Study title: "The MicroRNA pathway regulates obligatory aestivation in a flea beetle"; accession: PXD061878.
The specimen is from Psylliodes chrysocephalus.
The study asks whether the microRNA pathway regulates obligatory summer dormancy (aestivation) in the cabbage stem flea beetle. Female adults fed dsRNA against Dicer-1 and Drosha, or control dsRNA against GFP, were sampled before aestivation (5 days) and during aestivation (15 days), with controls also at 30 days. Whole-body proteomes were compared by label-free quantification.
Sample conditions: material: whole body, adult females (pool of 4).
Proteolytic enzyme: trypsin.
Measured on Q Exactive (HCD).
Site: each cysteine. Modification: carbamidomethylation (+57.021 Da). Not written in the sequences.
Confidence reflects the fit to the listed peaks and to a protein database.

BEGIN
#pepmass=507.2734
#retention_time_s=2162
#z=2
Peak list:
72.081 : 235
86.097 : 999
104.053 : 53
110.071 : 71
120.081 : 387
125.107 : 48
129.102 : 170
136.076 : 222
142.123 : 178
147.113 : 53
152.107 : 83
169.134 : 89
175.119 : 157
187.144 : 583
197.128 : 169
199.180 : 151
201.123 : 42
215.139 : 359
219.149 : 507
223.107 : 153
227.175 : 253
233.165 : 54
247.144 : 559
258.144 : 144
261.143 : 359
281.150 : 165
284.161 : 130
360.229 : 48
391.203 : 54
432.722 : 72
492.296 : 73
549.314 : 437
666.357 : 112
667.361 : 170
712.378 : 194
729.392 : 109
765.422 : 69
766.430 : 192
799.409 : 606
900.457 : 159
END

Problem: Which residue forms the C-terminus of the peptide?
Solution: R = arginine.

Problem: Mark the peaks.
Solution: {"y1": 175.119, "y4": 492.296, "y5": 549.314, "y6": 712.378, "y7": 799.409, "y8": 900.457, "b2": 215.139, "y7-H2O++": 391.203, "b2-H2O": 197.128, "b3-H2O": 284.161, "a2": 187.144, "imm(L/I)": 86.097, "imm(F)": 120.081, "imm(Y)": 136.076}

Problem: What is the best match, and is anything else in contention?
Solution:
1. LTSYGGFLR, probability 99%

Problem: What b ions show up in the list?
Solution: b2.

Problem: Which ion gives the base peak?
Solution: What appears at m/z 86.097 is imm(L/I), namely the immonium ion of leucine or isoleucine.

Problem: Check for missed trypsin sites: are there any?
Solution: None.